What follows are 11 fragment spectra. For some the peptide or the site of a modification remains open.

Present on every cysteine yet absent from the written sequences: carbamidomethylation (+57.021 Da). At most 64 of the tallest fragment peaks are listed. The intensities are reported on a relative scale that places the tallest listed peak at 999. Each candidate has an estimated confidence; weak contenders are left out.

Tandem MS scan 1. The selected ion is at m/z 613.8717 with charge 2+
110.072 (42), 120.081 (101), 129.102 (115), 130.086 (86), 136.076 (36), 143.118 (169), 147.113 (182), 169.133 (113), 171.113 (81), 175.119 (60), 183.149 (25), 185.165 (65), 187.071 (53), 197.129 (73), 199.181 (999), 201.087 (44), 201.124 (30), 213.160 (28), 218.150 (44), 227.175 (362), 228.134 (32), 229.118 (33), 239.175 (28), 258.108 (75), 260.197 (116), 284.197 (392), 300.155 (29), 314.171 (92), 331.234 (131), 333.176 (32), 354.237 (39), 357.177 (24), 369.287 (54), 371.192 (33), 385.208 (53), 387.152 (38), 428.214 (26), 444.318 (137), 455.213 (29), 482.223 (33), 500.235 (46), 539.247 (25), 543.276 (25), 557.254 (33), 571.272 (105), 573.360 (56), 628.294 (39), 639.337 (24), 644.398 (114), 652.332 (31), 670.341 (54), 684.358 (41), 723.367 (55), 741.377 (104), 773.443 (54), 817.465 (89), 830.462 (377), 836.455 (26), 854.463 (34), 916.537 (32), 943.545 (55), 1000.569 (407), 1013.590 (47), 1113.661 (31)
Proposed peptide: LLGLGEAELAIK (high, 99%)
Interpreted peaks: 129.102 [y1-H2O]; 130.086 [y1-NH3]; 143.118 [int. LG-CO]; 147.113 [y1]; 171.113 [int. LG]; 187.071 [int. GE]; 199.181 [a2]; 201.087 [int. EA]; 227.175 [b2]; 228.134 [int. GLG]; 258.108 [int. GEA]; 260.197 [y2]; 284.197 [b3]; 300.155 [int. LGE]; 314.171 [int. AEL]; 331.234 [y3]; 357.177 [int. GLGE]; 371.192 [int. LGEA]; 385.208 [int. AELA]; 387.152 [int. GEAE]; 444.318 [y4]; 573.360 [y5]; 644.398 [y6]; 773.443 [y7]; 830.462 [y8]; 943.545 [y9]; 1000.569 [y10]; 1113.661 [y11]

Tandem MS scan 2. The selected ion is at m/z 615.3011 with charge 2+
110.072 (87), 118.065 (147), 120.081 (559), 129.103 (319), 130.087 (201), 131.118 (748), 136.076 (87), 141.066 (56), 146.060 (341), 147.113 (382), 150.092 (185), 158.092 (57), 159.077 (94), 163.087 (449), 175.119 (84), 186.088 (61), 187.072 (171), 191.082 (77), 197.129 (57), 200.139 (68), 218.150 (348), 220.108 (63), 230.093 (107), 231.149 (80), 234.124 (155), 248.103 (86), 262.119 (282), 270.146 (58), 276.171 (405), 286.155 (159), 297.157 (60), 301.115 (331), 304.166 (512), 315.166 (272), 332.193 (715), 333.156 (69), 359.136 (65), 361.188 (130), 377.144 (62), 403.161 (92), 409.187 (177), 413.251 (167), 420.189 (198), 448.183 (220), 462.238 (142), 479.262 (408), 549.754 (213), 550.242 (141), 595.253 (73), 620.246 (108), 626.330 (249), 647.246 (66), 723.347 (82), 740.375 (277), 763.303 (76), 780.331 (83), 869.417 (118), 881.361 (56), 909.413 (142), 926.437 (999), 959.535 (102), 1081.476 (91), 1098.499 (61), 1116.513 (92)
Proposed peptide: LW(+3.99)GENFFNAK (fairly high, 90%)
Interpreted peaks: 120.081 [immonium F]; 129.103 [y1-H2O]; 130.087 [y1-NH3]; 147.113 [y1]; 158.092 [int. NA-CO]; 159.077 [int. GE-CO]; 186.088 [int. NA]; 187.072 [int. GE]; 200.139 [y2-H2O]; 218.150 [y2]; 220.108 [int. W(+3.99)G-CO]; 234.124 [int. NF-CO]; 248.103 [int. W(+3.99)G]; 262.119 [int. NF]; 276.171 [a2]; 286.155 [b2-H2O]; 301.115 [int. GEN]; 304.166 [b2]; 315.166 [y3-NH3]; 332.193 [y3]; 333.156 [int. FNA]; 359.136 [int. W(+3.99)GE-H2O]; 361.188 [b3]; 377.144 [int. W(+3.99)GE]; 409.187 [int. NFF]; 448.183 [int. GENF]; 462.238 [y4-NH3]; 479.262 [y4]; 549.754 [y9-H2O^2]; 550.242 [y9-NH3^2]; 626.330 [y5]; 723.347 [y6-NH3]; 740.375 [y6]; 869.417 [y7]; 909.413 [y8-NH3]; 926.437 [y8]; 1098.499 [y9-H2O]; 1116.513 [y9]

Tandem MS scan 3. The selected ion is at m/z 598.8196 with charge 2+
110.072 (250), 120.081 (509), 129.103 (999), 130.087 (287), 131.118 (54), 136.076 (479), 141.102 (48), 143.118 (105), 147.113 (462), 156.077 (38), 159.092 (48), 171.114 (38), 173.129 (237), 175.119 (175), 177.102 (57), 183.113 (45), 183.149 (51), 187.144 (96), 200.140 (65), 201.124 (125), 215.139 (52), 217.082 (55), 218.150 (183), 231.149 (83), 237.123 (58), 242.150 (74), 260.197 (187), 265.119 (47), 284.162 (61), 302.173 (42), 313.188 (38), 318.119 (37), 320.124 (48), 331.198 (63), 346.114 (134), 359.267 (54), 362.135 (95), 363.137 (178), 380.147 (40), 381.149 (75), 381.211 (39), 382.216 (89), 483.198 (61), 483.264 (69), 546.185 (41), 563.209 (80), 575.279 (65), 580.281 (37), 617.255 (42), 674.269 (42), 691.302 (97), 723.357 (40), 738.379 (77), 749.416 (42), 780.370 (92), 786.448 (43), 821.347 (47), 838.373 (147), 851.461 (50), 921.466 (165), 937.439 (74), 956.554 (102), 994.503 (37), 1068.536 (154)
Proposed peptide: KFGDENFVLK (high, 99%)
Interpreted peaks: 120.081 [immonium F]; 129.103 [y1-H2O]; 130.087 [y1-NH3]; 147.113 [y1]; 260.197 [y2]; 302.173 [y5-NH3^2]; 320.124 [int. FGD]; 359.267 [y3]; 674.269 [b6-NH3]; 691.302 [b6]; 749.416 [y6]; 821.347 [b7-NH3]; 838.373 [b7]; 921.466 [y8]; 937.439 [b8]; 1068.536 [y9]

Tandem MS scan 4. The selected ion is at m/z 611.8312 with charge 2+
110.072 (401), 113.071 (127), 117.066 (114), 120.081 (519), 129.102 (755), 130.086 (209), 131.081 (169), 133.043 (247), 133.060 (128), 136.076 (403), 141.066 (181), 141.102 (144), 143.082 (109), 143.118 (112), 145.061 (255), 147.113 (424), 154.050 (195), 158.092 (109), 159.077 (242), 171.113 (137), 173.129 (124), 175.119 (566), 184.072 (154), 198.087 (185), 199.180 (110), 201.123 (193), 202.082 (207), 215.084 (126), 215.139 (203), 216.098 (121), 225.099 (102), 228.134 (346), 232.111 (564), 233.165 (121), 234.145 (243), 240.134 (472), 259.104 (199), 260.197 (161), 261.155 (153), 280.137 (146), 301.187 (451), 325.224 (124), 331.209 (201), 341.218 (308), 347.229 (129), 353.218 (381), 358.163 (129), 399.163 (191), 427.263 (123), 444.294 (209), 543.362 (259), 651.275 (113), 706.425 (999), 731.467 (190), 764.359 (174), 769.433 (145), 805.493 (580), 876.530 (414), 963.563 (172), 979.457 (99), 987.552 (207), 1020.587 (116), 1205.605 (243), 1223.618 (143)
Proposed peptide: SGGGSAVYVLGVR with an M+1 precursor (fairly high, 90%)
Interpreted peaks: 117.066 [a2]; 136.076 [immonium Y]; 145.061 [b2]; 158.092 [y1-NH3]; 175.119 [y1]; 184.072 [b3-H2O]; 198.087 [int. GSA-H2O]; 202.082 [b3]; 216.098 [int. GSA]; 259.104 [b4]; 331.209 [y3]; 399.163 [b6-H2O]; 427.263 [y4-NH3]; 444.294 [y4]; 543.362 [y5]; 706.425 [y6]; 805.493 [y7]; 876.530 [y8]; 963.563 [y9]; 1020.587 [y10]

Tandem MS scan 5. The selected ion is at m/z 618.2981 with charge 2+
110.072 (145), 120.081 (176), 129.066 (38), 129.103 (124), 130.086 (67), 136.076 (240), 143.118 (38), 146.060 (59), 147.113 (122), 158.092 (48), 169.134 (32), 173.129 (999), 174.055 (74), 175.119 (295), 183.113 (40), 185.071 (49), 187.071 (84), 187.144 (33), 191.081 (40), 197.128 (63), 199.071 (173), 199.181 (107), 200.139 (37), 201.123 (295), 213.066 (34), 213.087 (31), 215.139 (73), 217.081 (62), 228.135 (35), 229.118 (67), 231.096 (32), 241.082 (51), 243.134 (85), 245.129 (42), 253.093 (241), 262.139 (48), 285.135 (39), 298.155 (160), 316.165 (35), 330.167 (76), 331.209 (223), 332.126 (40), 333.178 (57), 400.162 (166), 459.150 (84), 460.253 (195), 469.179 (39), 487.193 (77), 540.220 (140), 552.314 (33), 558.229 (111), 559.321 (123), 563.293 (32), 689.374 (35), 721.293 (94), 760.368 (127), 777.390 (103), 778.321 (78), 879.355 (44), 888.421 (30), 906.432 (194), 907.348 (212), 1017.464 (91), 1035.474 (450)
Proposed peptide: SLEEW(+31.99)VEGVR (fairly high, 90%)
Interpreted peaks: 158.092 [y1-NH3]; 173.129 [a2]; 175.119 [y1]; 183.113 [b2-H2O]; 187.071 [int. EG]; 201.123 [b2]; 215.139 [int. LE-CO]; 229.118 [int. VE]; 243.134 [int. LE]; 330.167 [b3]; 331.209 [y3]; 460.253 [y4]; 559.321 [y5]; 760.368 [y6-NH3]; 777.390 [y6]; 888.421 [y7-H2O]; 906.432 [y7]; 1017.464 [y8-H2O]; 1035.474 [y8]

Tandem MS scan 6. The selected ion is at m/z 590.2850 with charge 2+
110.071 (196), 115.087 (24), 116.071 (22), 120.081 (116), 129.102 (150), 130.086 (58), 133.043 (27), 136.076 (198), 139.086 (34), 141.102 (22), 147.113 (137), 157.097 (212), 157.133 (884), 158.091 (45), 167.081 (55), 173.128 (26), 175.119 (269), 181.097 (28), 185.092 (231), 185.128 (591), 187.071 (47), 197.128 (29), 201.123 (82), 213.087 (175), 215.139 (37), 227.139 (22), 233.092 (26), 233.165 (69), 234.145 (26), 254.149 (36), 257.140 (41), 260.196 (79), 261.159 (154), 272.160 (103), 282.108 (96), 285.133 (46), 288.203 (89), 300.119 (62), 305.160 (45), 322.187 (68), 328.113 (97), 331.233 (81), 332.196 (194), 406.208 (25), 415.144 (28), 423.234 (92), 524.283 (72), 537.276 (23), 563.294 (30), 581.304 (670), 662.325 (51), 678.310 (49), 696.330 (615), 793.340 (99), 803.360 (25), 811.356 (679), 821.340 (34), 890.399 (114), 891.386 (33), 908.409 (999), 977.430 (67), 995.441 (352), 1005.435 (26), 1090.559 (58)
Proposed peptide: ALSPDDGTTFR (high, 99%)
Interpreted peaks: 120.081 [immonium F]; 157.097 [int. SP-CO]; 157.133 [a2]; 158.091 [y1-NH3]; 167.081 [int. SP-H2O]; 173.128 [int. LS-CO]; 175.119 [y1]; 185.092 [int. SP]; 185.128 [b2]; 201.123 [int. LS]; 213.087 [int. PD]; 254.149 [b3-H2O]; 272.160 [b3]; 282.108 [int. SPD-H2O]; 300.119 [int. SPD]; 305.160 [y2-NH3]; 322.187 [y2]; 328.113 [int. PDD]; 406.208 [y3-NH3]; 415.144 [int. SPDD]; 423.234 [y3]; 524.283 [y4]; 563.294 [y5-H2O]; 581.304 [y5]; 696.330 [y6]; 793.340 [y7-H2O]; 811.356 [y7]; 890.399 [y8-H2O]; 891.386 [y8-NH3]; 908.409 [y8]; 977.430 [y9-H2O]; 995.441 [y9]

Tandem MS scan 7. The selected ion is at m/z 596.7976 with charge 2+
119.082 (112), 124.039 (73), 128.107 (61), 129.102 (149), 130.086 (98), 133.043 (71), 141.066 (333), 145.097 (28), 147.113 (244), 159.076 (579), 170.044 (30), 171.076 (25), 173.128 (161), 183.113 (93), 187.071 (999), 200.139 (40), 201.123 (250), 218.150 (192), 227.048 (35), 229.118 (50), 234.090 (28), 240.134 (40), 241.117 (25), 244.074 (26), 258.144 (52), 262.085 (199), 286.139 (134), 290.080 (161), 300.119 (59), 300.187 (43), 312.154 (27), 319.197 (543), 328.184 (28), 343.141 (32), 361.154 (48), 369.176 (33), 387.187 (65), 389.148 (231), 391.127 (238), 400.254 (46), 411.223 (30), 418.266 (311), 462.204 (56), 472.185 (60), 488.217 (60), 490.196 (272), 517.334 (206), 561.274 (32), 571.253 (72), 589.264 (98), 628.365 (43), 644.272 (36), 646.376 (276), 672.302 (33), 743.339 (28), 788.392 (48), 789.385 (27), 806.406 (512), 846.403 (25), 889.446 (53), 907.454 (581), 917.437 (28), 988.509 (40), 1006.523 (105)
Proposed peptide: GEVTCEVVTAK (high, 99%)
Interpreted peaks: 129.102 [y1-H2O]; 130.086 [y1-NH3]; 133.043 [immonium C(cam)]; 147.113 [y1]; 159.076 [a2]; 187.071 [b2]; 200.139 [y2-H2O]; 201.123 [y2-NH3]; 218.150 [y2]; 229.118 [int. EV]; 234.090 [int. TC-CO]; 244.074 [int. TC-H2O]; 258.144 [a3]; 262.085 [int. TC]; 286.139 [b3]; 290.080 [int. CE]; 319.197 [y3]; 328.184 [int. EVV]; 343.141 [int. VTC-H2O]; 361.154 [int. VTC]; 369.176 [b4-H2O]; 387.187 [b4]; 389.148 [int. CEV]; 391.127 [int. TCE]; 400.254 [y4-H2O]; 418.266 [y4]; 488.217 [int. CEVV]; 490.196 [int. EVTC]; 517.334 [y5]; 628.365 [y6-H2O]; 646.376 [y6]; 788.392 [y7-H2O]; 789.385 [y7-NH3]; 806.406 [y7]; 889.446 [y8-H2O]; 907.454 [y8]; 988.509 [y9-H2O]; 1006.523 [y9]

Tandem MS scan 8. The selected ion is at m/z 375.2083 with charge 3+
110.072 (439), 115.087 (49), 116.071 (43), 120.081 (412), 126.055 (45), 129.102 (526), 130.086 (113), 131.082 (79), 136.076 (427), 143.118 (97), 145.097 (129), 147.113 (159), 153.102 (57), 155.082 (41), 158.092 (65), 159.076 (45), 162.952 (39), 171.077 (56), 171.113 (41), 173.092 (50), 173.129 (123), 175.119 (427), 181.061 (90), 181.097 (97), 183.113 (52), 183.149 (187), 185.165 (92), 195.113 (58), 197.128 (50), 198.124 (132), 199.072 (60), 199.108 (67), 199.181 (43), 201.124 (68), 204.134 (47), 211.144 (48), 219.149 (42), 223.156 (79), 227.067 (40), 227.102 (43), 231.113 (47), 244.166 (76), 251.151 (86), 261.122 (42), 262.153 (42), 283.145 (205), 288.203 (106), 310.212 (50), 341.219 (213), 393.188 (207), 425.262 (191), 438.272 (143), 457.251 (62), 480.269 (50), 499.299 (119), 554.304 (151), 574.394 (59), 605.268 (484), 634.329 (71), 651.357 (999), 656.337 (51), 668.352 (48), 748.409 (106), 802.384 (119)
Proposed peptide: PLSAVDTHVGK (very low, 35%)
Interpreted peaks: 110.072 [immonium H]; 129.102 [y1-H2O]; 130.086 [y1-NH3]; 147.113 [y1]; 183.149 [a2]; 204.134 [y2]; 211.144 [b2]; 262.153 [y5-H2O^2]; 656.337 [y6]

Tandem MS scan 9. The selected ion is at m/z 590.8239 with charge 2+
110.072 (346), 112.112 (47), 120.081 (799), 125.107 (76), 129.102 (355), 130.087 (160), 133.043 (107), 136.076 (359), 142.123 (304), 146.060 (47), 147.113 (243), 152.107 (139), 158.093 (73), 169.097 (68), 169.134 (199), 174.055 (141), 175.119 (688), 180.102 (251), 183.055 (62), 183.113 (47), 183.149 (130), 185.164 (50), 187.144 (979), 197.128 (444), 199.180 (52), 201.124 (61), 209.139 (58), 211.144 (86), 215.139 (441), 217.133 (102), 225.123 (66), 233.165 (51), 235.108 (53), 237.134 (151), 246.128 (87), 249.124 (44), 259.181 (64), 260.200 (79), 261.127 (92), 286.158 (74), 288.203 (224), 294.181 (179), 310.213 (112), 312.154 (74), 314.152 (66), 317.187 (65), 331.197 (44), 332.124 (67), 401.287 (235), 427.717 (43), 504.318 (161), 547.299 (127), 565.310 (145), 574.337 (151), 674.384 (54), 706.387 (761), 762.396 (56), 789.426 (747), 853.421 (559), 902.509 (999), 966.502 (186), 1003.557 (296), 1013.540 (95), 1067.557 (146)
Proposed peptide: LTLM(+15.99)DW(+3.99)LIR (fairly high, 90%)
Interpreted peaks: 158.093 [y1-NH3]; 175.119 [y1]; 187.144 [a2]; 197.128 [b2-H2O]; 215.139 [b2]; 288.203 [y2]; 310.213 [b3-H2O]; 401.287 [y3]; 574.337 [y4-NH3]; 706.387 [y5]; 789.426 [y6-CH4SO]; 853.421 [y6]; 902.509 [y7-CH4SO]; 966.502 [y7]; 1003.557 [y8-CH4SO]; 1067.557 [y8]

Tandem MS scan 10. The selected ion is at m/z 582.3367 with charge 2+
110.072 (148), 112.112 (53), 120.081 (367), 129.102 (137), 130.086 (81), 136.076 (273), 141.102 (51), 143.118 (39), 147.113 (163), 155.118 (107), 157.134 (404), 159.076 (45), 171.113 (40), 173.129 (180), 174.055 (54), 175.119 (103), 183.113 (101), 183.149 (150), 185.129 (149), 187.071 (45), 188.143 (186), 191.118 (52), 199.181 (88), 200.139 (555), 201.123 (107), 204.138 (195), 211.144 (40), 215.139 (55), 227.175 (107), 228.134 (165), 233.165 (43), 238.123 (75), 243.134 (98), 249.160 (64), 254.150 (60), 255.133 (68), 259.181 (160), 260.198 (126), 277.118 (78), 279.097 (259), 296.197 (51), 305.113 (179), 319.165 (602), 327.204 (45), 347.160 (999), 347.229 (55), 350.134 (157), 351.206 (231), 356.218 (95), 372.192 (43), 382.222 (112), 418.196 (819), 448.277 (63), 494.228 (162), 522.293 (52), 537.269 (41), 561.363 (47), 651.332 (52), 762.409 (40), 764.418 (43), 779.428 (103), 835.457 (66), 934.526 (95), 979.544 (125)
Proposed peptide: ALSIW(+31.99)LTSLK (low, 40%)
Interpreted peaks: 129.102 [y1-H2O]; 130.086 [y1-NH3]; 147.113 [y1]; 157.134 [a2]; 185.129 [b2]; 254.150 [b3-H2O]; 260.198 [y2]; 347.229 [y3]; 448.277 [y4]; 561.363 [y5]; 762.409 [y6-NH3]; 779.428 [y6]; 979.544 [y8]

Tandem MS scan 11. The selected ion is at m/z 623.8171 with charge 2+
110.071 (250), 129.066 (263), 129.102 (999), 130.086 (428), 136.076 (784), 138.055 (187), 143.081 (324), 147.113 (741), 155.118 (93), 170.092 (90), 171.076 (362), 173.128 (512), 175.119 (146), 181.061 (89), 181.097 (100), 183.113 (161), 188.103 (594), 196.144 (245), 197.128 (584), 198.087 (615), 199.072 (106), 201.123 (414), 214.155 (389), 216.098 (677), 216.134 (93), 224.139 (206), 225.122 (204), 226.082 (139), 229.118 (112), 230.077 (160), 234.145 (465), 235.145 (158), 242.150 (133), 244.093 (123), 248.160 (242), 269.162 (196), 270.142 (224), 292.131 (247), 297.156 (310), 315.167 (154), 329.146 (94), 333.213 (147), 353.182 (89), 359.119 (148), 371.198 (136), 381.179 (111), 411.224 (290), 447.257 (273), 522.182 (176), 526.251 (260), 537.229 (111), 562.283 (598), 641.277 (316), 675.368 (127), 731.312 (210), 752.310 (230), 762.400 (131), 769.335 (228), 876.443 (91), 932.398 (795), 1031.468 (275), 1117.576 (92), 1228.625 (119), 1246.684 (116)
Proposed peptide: QLENSIN(+0.98)NVSK (fairly high, 95%)
Interpreted peaks: 129.102 [y1-H2O]; 130.086 [y1-NH3]; 147.113 [y1]; 214.155 [a2]; 216.134 [y2-H2O]; 224.139 [b2-H2O]; 225.122 [b2-NH3]; 234.145 [y2]; 242.150 [b2]; 297.156 [int. NSI-H2O]; 315.167 [int. NSI]; 329.146 [int. N(+0.98)NV]; 333.213 [y3]; 353.182 [b3-H2O]; 447.257 [y4]; 562.283 [y5]; 675.368 [y6]; 762.400 [y7]; 876.443 [y8]

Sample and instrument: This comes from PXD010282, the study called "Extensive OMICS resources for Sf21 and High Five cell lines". The study's record names Spodoptera frugiperda and Trichoplusia ni. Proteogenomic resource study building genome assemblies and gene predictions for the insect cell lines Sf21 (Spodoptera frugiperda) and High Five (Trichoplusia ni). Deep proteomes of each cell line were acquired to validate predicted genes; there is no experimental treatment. Cleaved with trypsin. Charge deconvolution was applied to those fragments whose charge was readable.